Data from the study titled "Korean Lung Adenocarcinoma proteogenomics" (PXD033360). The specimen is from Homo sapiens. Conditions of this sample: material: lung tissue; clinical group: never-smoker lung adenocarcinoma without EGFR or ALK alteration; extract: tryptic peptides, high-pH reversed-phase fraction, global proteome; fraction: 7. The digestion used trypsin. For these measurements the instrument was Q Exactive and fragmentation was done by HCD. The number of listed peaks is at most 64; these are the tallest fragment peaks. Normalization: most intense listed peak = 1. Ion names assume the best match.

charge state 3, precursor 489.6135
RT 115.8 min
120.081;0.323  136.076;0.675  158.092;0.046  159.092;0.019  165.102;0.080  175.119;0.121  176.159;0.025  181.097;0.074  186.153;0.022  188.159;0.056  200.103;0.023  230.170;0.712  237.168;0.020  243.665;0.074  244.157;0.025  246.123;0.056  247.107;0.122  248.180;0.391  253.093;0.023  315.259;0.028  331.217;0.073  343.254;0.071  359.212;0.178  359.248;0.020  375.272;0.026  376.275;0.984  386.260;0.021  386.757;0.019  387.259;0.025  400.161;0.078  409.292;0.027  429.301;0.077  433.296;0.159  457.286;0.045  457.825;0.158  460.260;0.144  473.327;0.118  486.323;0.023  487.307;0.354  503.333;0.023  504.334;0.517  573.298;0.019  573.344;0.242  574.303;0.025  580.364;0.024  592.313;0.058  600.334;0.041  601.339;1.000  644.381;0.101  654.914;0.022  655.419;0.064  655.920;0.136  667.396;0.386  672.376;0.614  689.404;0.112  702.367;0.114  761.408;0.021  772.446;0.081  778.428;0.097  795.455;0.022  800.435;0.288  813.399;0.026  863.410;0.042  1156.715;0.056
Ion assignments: 601.339 is b3 | 376.275 is y1 | 230.170 is cleaved tag | 136.076 is immonium Y | 672.376 is b4 | 504.334 is y2 | 667.396 is y3 | 487.307 is y2-NH3 | 800.435 is b5 | 573.344 is a3 | 359.212 is b1 | 460.260 is a2 | 644.381 is a4 | 778.428 is y4-NH3 | 331.217 is a1 | 244.157 is y2-NH3++ | 486.323 is y2-H2O | 200.103 is int. AQ | 795.455 is y4 | 359.248 is y1-NH3
Sequence: (+229.16)-EELAQYQK(+229.16) (confidence 99%)
Molecular formula: C60[13C]8H109N13[15N]2O20
Theoretical neutral mass: 1465.8182 Da
Precursor mass error: +0.3 ppm
Matched intensity: 67%
Cleavages seen: 6 of 7
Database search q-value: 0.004
Protein: Structural maintenance of chromosomes protein 3 (SMC3, Q9UQE7)
Organism: Homo sapiens
Neutral mass: 1465.819 Da
Residues whose order the peaks leave open: E2-L3